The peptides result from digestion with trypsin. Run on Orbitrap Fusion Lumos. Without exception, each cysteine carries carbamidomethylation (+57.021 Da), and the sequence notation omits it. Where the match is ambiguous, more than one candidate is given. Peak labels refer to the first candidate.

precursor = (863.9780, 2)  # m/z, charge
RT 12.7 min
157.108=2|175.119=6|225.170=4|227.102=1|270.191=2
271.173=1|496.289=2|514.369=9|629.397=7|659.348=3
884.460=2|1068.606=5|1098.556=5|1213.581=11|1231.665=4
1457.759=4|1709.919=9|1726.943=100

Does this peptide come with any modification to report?
None.

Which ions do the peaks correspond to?
- y1, 175.119
- y4, 514.369
- y5, 629.397
- y9, 1068.606
- y10, 1231.665
- y12, 1457.759
- b2, 270.191
- b4, 496.289
- b5, 659.348
- b7, 884.460
- b9, 1098.556
- b10, 1213.581
- y1-H2O, 157.108
- y2-NH3, 271.173
- precursor, 1726.943

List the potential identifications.
RLPEYPQVDDLLLR - 99%

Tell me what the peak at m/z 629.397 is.
The ion at m/z 629.397 is y5, corresponding to the last 5 residues (DLLLR), charge 1+.

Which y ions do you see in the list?
y1, y4, y5, y9, y10 and y12.